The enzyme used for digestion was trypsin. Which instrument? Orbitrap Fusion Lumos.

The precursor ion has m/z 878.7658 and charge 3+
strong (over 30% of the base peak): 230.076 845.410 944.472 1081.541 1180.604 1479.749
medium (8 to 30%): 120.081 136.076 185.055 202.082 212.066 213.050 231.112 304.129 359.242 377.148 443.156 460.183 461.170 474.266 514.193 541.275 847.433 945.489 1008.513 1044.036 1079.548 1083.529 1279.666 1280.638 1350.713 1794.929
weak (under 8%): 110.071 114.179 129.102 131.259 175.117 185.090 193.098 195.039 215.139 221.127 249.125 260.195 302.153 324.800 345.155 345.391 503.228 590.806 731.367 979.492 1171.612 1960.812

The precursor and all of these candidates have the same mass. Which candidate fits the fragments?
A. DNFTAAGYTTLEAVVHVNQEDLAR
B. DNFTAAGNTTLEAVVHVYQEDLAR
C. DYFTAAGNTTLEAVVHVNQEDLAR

DNFTAAGYTTLEAVVHVNQEDLAR, candidate A. Totals of matched b and y ions: 19 for A, 8 for B and 16 for C.

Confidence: 0.99
Fragment matches:
Imm-H: 110.071
Imm-F: 120.081
Imm-Y: 136.076
y1: 175.117
a2: 202.082
b2-H2O: 212.066
b2-NH3: 213.050
TL internal: 215.139
FT-CO internal: 221.127
b2: 230.076
FT-H2O internal: 231.112
FT internal: 249.125
y5 2+: 302.153
y3: 359.242
b3: 377.148
b4-H2O: 460.183
b4-NH3: 461.170
y4: 474.266
y9 2+: 541.275
y10 2+: 590.806
y6: 731.367
y7: 845.410
y15 2+: 847.433
y8: 944.472
y17 2+: 979.492
y9: 1081.541
y10: 1180.604
y11: 1279.666
y12: 1350.713
y13: 1479.749
y16: 1794.929